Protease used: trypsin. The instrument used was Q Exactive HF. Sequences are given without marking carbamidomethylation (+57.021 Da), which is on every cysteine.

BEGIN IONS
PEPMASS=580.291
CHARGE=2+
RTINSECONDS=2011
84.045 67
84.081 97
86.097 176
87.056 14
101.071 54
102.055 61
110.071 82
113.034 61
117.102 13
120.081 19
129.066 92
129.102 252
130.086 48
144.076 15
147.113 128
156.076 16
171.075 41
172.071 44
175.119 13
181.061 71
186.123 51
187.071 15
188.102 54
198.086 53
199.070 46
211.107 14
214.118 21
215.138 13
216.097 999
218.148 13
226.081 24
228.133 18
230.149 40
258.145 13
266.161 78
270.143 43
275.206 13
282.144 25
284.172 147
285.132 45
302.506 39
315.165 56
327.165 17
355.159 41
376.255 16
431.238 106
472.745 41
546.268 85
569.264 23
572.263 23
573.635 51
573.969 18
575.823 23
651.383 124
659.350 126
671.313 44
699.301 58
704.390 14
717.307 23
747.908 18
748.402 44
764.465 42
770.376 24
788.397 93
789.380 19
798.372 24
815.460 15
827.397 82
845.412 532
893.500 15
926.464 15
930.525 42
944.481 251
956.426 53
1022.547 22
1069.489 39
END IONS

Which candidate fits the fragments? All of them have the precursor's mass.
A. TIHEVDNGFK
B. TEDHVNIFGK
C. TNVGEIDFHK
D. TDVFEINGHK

The answer is C.

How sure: almost certain
Marked peaks:
- y1, 147.113
- y2, 284.172
- y3, 431.238
- y4, 546.268
- y5, 659.350
- y6, 788.397
- y7, 845.412
- y8, 944.481
- y8²⁺, 472.745
- b2, 216.097
- b3, 315.165
- y1-H2O, 129.102
- y1-NH3, 130.086
- y2-H2O, 266.161
- y6-H2O, 770.376
- y7-H2O, 827.397
- y8-H2O, 926.464
- b2-H2O, 198.086
- b2-NH3, 199.070
- b4-NH3, 355.159
- a2, 188.102
- int. NV-CO, 186.123
- int. GE, 187.071
- int. NV, 214.118
- immonium E-H2O, 84.045
- immonium K-NH3, 84.081
- immonium L/I, 86.097
- immonium N, 87.056
- immonium E, 102.055
- immonium H, 110.071
- immonium F, 120.081